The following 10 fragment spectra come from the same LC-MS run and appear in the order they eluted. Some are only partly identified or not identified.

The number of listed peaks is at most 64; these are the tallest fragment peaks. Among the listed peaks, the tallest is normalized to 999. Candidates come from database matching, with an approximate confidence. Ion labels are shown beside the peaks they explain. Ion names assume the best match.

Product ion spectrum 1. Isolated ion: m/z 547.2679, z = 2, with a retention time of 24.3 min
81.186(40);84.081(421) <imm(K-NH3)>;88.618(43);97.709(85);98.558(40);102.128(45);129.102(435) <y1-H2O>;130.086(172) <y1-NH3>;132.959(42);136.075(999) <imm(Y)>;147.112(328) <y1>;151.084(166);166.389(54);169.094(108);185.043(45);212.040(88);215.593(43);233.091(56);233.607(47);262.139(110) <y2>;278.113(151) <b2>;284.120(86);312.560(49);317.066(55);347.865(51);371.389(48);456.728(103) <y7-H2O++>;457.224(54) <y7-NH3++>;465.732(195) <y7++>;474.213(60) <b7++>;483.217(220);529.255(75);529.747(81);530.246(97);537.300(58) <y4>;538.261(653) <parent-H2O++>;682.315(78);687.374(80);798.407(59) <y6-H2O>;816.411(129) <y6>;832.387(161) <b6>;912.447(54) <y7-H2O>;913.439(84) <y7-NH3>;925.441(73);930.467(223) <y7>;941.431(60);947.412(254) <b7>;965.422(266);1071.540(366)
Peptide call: YNEKFKDK with a sodium ion in place of a proton (+21.982 Da) (unlocalised)
How sure: highly likely

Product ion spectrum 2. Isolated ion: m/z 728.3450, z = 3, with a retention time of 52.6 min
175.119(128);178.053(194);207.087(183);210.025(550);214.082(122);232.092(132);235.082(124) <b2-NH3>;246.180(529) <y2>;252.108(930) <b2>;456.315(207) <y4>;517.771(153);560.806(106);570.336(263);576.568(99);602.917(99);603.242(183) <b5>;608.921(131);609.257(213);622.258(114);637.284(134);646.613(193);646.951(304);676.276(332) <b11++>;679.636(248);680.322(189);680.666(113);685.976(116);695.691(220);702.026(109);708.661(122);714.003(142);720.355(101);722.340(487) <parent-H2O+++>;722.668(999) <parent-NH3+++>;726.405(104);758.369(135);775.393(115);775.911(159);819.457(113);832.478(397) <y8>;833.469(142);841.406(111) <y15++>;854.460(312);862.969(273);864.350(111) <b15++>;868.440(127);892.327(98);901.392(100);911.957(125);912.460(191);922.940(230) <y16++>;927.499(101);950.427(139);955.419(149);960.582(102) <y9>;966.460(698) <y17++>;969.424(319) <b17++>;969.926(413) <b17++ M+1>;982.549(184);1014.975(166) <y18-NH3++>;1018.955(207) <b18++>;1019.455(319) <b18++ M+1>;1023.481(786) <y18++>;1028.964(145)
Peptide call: HNSYTC[+57.0215]EATHKTSTSPIVK and a sodium ion in place of a proton (+21.982 Da), position not fixed by the fragments
How sure: highly likely

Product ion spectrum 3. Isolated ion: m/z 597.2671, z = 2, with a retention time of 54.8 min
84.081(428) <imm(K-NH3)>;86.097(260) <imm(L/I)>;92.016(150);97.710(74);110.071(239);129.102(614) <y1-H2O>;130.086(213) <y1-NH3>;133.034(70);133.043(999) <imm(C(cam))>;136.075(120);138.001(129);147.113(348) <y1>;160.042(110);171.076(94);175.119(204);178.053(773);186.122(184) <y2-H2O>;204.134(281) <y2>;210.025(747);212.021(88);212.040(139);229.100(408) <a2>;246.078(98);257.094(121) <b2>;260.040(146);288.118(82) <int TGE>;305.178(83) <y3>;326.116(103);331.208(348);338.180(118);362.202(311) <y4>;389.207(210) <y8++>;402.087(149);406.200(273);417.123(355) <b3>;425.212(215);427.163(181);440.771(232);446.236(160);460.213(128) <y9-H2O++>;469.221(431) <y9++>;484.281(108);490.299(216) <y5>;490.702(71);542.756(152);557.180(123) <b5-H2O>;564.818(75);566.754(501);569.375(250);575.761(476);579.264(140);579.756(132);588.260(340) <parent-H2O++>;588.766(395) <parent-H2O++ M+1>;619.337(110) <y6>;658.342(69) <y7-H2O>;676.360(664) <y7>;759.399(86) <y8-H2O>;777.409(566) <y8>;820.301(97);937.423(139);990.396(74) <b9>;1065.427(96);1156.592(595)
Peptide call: C[+39.9949]LC[+57.0215]TGEKGTGK
How sure: more likely than not

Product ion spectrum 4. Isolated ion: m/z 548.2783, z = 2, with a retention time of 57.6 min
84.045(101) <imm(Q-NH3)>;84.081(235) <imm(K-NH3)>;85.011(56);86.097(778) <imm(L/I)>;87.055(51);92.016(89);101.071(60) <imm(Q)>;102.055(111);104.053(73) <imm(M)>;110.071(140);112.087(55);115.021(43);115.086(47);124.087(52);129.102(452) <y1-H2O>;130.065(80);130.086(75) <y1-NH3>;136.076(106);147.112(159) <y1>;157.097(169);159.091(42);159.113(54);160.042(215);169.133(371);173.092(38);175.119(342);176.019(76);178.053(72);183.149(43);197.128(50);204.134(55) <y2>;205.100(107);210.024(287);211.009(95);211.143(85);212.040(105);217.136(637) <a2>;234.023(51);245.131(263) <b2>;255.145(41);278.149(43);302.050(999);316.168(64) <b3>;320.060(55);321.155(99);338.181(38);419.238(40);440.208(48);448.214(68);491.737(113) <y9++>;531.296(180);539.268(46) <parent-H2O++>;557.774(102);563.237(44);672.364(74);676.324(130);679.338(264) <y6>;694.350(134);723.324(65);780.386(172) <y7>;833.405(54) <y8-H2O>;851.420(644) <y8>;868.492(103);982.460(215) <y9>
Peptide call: IMATPEQVGK with a sodium ion in place of a proton (+21.982 Da) (unlocalised)
How sure: highly likely

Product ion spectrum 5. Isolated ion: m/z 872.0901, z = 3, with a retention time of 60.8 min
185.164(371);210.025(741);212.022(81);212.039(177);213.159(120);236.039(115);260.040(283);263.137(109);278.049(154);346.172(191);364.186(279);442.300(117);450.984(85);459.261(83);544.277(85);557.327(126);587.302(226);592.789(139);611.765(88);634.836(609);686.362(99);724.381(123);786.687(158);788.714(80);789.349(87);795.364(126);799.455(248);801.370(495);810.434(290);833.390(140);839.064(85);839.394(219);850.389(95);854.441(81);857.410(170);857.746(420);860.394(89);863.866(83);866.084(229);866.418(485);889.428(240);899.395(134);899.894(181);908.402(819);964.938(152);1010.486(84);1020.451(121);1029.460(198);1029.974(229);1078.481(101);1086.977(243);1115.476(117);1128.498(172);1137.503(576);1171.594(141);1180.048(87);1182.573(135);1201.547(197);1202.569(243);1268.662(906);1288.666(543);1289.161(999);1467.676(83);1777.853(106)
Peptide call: no peptide assigned

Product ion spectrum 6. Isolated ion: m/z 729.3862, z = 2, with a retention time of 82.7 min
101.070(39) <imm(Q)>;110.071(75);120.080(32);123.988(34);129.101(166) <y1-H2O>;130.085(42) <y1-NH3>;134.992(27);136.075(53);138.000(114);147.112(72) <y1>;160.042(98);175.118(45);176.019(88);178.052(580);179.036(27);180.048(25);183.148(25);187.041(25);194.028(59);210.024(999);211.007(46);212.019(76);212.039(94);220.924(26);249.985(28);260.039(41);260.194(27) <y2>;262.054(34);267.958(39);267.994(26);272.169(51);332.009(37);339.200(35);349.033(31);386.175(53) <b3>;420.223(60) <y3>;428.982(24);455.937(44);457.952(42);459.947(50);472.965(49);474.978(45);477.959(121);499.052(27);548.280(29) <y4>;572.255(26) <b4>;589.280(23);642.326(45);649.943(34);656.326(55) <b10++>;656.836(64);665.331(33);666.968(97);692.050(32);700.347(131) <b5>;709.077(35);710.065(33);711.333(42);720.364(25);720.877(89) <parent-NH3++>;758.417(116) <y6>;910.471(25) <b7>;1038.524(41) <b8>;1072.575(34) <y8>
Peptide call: NRDWKPLQC[+57.0215]LK
How sure: highly likely
Modifications: carbamidomethylation on C9
Theoretical neutral mass: 1456.7609 Da
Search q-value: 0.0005
Cleavage: one end was not made by the enzyme

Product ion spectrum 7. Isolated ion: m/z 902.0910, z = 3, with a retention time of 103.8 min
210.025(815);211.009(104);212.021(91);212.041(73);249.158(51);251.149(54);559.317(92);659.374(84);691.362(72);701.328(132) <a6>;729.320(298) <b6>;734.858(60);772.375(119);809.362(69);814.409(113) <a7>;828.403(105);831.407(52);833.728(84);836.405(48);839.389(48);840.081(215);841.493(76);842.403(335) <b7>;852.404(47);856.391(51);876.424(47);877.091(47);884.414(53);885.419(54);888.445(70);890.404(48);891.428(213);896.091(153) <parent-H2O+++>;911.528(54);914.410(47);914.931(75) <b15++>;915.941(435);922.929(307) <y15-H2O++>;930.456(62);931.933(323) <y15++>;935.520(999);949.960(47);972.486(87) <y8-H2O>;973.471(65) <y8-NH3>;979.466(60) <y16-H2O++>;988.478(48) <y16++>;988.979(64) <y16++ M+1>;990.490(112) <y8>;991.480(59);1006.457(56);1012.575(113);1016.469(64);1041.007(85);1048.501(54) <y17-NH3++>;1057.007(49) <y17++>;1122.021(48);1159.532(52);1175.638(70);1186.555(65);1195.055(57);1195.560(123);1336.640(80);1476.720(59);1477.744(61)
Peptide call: LGYEEHIPGQTRDW[+31.9898]NEELQTTR
How sure: less likely

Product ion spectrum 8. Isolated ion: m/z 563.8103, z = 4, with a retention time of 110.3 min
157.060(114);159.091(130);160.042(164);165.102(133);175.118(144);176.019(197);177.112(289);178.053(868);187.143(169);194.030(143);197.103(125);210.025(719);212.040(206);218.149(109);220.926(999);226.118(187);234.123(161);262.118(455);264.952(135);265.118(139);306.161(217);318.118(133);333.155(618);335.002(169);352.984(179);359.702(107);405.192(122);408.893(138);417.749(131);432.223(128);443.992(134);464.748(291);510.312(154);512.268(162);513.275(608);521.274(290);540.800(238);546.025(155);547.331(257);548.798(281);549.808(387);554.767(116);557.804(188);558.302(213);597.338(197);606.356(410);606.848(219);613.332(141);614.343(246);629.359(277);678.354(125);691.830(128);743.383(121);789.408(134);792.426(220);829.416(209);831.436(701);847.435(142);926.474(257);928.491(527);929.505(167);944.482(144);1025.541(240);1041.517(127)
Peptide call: unidentified

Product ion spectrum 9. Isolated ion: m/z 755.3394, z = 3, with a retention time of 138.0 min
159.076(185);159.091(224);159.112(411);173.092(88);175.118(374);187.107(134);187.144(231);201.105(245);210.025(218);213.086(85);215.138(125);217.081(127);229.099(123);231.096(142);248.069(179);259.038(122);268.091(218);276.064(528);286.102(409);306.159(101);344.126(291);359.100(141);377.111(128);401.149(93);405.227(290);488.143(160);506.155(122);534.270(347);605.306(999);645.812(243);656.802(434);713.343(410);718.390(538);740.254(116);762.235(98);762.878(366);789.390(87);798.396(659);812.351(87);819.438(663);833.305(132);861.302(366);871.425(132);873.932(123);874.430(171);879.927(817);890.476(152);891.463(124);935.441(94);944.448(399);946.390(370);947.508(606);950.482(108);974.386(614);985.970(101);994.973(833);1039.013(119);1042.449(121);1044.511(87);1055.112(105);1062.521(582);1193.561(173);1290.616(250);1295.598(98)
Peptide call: unassigned

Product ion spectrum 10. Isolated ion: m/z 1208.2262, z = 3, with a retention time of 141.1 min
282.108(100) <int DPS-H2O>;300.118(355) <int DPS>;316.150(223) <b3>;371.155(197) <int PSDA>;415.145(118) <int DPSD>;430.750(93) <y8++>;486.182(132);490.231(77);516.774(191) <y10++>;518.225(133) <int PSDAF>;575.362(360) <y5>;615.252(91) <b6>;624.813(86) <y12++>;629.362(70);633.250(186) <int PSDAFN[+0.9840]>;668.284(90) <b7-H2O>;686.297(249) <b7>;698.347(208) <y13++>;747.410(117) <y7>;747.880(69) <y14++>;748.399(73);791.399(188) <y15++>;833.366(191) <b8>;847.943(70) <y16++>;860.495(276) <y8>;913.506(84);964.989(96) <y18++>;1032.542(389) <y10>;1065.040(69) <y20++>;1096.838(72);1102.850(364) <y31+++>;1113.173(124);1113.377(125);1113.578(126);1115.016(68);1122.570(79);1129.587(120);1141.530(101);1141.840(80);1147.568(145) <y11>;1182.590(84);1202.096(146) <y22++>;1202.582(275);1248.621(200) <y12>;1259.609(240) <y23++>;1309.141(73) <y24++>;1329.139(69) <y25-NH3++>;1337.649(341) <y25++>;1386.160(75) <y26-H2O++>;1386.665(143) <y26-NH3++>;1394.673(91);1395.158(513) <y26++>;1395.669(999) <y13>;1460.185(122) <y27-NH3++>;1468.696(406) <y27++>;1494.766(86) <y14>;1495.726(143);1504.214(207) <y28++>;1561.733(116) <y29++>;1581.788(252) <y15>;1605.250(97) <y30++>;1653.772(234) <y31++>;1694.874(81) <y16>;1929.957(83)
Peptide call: SLDPSDAFN[+0.9840]GVDC[+57.0215]NSLSFLSVFTDGDLGDSGKRK with an M+1 precursor
How sure: highly likely
Modifications: deamidation on N9 and carbamidomethylation on C13
Theoretical neutral mass: 3620.6577 Da

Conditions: The study's record names Homo sapiens and Mus musculus. The digest was prepared with trypsin. MS instrument: Q Exactive.